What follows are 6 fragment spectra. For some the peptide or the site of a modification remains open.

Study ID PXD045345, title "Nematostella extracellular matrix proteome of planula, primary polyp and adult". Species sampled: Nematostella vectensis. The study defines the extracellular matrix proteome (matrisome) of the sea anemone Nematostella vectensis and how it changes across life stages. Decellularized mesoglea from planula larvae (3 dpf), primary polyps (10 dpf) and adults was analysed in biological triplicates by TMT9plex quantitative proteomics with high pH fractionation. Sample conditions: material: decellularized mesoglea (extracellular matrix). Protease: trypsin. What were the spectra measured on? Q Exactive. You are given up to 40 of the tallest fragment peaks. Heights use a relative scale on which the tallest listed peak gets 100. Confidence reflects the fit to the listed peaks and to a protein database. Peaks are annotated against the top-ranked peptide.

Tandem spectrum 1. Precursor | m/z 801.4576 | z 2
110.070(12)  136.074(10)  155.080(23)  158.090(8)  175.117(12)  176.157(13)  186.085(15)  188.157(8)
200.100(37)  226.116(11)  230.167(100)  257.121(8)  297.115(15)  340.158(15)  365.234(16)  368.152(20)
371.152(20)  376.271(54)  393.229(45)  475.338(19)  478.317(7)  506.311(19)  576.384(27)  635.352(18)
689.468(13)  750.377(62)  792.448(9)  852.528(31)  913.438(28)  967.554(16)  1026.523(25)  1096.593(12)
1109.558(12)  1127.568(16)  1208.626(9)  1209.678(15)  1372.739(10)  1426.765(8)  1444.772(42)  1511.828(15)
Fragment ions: 136.074 [immonium Y]; 230.167 [cleaved tag]; 365.234 [a1]; 376.271 [y1]; 393.229 [b1]; 475.338 [y2]; 478.317 [a2]; 506.311 [b2]; 576.384 [y3]; 635.352 [b3]; 689.468 [y4]; 750.377 [b4]; 792.448 [precursor-H2O++]; 852.528 [y5]; 913.438 [b5]; 967.554 [y6]; 1026.523 [b6]; 1096.593 [y7]; 1109.558 [b7-H2O]; 1127.568 [b7]; 1208.626 [b8-H2O]; 1209.678 [y8]
Call: [+229.1629]-YLEDYLTVK[+229.1629]
Probability correct: 99%
Molecular formula: C70[13C]8H122N12[15N]2O21 | Error: -7.0 ppm | Matched intensity: 66% | Protein's organism: Nematostella vectensis | Precursor neutral mass: 1600.901 Da | Stretches of unproven order: none

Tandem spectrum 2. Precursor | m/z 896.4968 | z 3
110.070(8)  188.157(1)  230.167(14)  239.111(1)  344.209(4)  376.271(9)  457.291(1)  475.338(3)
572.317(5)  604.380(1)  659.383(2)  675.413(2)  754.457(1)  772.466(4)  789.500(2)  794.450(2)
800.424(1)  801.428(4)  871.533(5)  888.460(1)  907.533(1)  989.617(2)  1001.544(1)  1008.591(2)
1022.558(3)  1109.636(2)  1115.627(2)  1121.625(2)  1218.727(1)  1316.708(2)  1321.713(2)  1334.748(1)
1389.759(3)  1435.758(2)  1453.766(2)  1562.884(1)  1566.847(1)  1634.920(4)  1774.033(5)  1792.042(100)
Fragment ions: 110.070 [immonium H]; 230.167 [cleaved tag]; 376.271 [y1]; 659.383 [b5]; 754.457 [b6-H2O]; 772.466 [b6]; 794.450 [y4]; 871.533 [b7]; 907.533 [y5]; 1008.591 [b8]; 1022.558 [y6]; 1109.636 [b9]; 1121.625 [y7]; 1321.713 [b11-H2O]; 1435.758 [b12-H2O]; 1453.766 [b12]; 1566.847 [b13]
Call: [+229.1629]-SAGLTLVHTETNLVDIVW[+3.9949]EK[+229.1629]
Probability correct: 85%
Molecular formula: C115[13C]8H201N27[15N]2O37 | Error: -9.7 ppm | Matched intensity: 30% | Protein's organism: Nematostella vectensis | Precursor neutral mass: 2686.469 Da | Stretches of unproven order: S1-T5, E10-N12, V17-E19

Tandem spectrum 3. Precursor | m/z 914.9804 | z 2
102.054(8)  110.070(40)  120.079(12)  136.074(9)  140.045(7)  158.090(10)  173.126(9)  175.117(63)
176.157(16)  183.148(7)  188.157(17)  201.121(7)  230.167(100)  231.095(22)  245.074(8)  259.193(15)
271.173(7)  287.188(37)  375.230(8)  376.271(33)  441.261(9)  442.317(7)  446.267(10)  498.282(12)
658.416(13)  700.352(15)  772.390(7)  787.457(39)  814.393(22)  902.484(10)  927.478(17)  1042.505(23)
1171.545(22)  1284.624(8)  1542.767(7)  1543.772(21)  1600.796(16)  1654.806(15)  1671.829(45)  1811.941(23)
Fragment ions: 102.054 [immonium E]; 158.090 [y1-NH3]; 173.126 [int SL-CO]; 175.117 [y1]; 201.121 [int SL]; 230.167 [cleaved tag]; 245.074 [int DE]; 259.193 [a1]; 271.173 [y2-NH3]; 287.188 [b1]; 375.230 [y3]; 441.261 [b3]; 446.267 [y4]; 498.282 [b4]; 658.416 [y6]; 700.352 [b5]; 787.457 [y7]; 814.393 [b6]; 902.484 [y8]; 927.478 [b7]; 1042.505 [b8]; 1171.545 [b9]; 1284.624 [b10]; 1542.767 [y14]
Call: [+229.1629]-GPGGW[+15.9949]NIDELVASLR
Probability correct: 90%
Molecular formula: C78[13C]4H130N21[15N]O25 | Error: -12.0 ppm | Matched intensity: 62% | Protein's organism: Nematostella vectensis | Precursor neutral mass: 1827.946 Da | Stretches of unproven order: P2-G3, S13-L14

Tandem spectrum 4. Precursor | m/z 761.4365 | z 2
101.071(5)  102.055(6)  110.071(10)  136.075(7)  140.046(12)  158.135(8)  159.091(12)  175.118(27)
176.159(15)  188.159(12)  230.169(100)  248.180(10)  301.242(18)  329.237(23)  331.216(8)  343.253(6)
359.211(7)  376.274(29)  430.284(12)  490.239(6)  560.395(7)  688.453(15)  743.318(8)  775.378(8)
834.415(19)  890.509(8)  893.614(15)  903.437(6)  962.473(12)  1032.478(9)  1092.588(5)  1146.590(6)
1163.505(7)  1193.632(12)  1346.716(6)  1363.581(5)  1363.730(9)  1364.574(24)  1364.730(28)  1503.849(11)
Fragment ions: 101.071 [immonium Q]; 159.091 [immonium W]; 230.169 [cleaved tag]; 301.242 [a1]; 329.237 [b1]; 376.274 [y1]; 430.284 [b2]; 560.395 [y3]; 688.453 [y4]; 834.415 [b5]; 890.509 [y6]; 962.473 [b6]; 1092.588 [y7]; 1146.590 [b8]; 1193.632 [y8]
Call: [+229.1629]-VTW[+15.9949]SDQLAK[+229.1629]
Probability correct: 90%
Molecular formula: C63[13C]8H114N14[15N]2O20 | Error: -1.3 ppm | Matched intensity: 51% | Protein's organism: Nematostella vectensis | Precursor neutral mass: 1520.858 Da | Stretches of unproven order: S4-D5, L7-A8

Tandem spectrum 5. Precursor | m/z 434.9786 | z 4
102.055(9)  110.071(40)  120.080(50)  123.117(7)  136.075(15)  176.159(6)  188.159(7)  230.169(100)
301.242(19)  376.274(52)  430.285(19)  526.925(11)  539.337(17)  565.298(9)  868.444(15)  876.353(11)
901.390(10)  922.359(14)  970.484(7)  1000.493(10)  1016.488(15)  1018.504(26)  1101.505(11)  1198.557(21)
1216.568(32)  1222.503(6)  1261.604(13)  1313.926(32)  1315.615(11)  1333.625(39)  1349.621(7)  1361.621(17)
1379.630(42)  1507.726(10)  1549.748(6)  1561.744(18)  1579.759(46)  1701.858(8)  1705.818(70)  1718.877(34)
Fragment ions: no ion series assigned
Call: unassigned
Precursor neutral mass: 1735.885 Da

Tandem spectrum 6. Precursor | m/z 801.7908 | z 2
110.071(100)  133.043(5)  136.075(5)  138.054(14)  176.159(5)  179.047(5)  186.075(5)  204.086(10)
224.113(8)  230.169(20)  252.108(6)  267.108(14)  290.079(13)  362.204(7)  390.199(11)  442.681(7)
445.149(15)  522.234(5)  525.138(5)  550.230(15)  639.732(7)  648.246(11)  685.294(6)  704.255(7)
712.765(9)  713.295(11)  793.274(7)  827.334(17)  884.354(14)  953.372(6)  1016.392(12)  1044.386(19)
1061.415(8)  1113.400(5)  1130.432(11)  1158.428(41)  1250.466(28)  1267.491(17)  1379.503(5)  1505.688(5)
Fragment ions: 110.071 [immonium H]; 133.043 [immonium C(cam)]; 136.075 [immonium Y]; 179.047 [y1]; 224.113 [int NH-CO]; 230.169 [cleaved tag]; 252.108 [int NH]; 267.108 [int HE]; 290.079 [y2-H2O]; 362.204 [a1]; 390.199 [b1]; 445.149 [y3]; 522.234 [a2]; 550.230 [b2]; 639.732 [b8-NH3++]; 648.246 [b8++]; 685.294 [a3]; 704.255 [b9-NH3++]; 712.765 [b9++]; 713.295 [b3]; 793.274 [precursor-NH3++]; 827.334 [b4]; 884.354 [b5]; 1016.392 [a6]; 1044.386 [b6]; 1130.432 [a7]; 1158.428 [b7]
Call: [+229.1629]-C[+57.0215]C[+57.0215]YNGC[+57.0215]NHEC[+57.0215]
Probability correct: 99%
Molecular formula: C58[13C]4H92N19[15N]O22S4 | Error: -0.7 ppm | Matched intensity: 77% | Protein's organism: Nematostella vectensis | Precursor neutral mass: 1601.567 Da | Stretches of unproven order: none